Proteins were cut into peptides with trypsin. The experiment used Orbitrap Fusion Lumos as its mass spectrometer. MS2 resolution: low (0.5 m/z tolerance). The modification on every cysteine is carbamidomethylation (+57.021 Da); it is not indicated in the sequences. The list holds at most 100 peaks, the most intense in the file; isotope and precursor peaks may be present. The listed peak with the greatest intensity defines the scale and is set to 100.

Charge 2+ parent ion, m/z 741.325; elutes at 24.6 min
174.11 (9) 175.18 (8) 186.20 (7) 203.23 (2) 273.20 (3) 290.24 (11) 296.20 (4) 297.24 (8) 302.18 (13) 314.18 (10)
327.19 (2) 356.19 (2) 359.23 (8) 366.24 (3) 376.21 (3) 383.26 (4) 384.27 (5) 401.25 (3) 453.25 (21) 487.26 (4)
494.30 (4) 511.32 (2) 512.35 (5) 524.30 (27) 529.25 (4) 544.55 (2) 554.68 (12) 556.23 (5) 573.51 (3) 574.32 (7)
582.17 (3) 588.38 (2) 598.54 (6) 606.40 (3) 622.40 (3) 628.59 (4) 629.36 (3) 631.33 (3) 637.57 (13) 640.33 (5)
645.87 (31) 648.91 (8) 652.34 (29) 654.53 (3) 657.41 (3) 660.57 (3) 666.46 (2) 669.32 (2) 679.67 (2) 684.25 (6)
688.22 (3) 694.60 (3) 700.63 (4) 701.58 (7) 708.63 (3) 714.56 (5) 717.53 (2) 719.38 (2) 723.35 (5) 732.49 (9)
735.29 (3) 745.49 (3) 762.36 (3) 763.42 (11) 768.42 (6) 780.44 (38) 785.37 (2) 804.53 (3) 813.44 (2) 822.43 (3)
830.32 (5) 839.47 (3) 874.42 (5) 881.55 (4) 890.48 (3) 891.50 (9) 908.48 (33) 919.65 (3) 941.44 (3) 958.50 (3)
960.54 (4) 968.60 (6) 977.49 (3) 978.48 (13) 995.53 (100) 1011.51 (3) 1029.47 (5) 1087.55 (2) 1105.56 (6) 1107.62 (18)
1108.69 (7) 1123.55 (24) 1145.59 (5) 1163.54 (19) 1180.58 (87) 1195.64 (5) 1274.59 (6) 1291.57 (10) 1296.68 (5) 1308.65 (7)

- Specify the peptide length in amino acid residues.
  12 residues.

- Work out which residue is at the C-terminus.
  It is arginine (R).

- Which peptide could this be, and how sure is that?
  (+42.01)-MQGQSQQQAYDR
ID confidence: almost certain, 99%

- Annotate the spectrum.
  b1 (174.11), y1 (175.18), y2-NH3 (273.20), y2 (290.24), b2 (302.18), b3 (359.23), y3 (453.25), b4 (487.26), y4 (524.30), b5-H2O (556.23), b5 (574.32), y11-H2O^2 (645.87), y5 (652.34), b6-H2O (684.25), parent-H2O^2 (732.49), y6-H2O (762.36), y6-NH3 (763.42), y6 (780.44), b7-NH3 (813.44), b7 (830.32), y7-H2O (890.48), y7-NH3 (891.50), y7 (908.48), b8-NH3 (941.44), b8 (958.50), y8-H2O (977.49), y8-NH3 (978.48), y8 (995.53), b9-H2O (1011.51), b9 (1029.47), y9-H2O (1105.56), y9 (1123.55), y10-NH3 (1163.54), y10 (1180.58), y11-NH3 (1291.57), y11 (1308.65)

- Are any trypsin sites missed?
  Count: 0.